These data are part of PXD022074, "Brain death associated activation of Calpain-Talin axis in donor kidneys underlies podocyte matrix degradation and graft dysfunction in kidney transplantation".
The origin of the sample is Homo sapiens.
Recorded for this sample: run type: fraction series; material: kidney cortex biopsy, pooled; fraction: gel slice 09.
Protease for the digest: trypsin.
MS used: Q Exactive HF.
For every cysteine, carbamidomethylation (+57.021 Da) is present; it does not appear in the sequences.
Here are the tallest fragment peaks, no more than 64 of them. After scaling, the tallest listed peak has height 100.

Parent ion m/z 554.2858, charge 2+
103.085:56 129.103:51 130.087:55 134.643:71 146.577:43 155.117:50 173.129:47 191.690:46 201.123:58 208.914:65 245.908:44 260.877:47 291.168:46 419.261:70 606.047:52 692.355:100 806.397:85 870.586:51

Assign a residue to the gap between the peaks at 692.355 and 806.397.
Between the peaks lies a gap of 114.042, matching asparagine (N), for which the residue mass is 114.043.

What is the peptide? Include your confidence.
LSTNSADKGSK - 0.99

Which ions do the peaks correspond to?
y1-H2O = 129.103; y1-NH3 = 130.087; a2 = 173.129; b2 = 201.123; y3 = 291.168; y4 = 419.261; y7 = 692.355; y8 = 806.397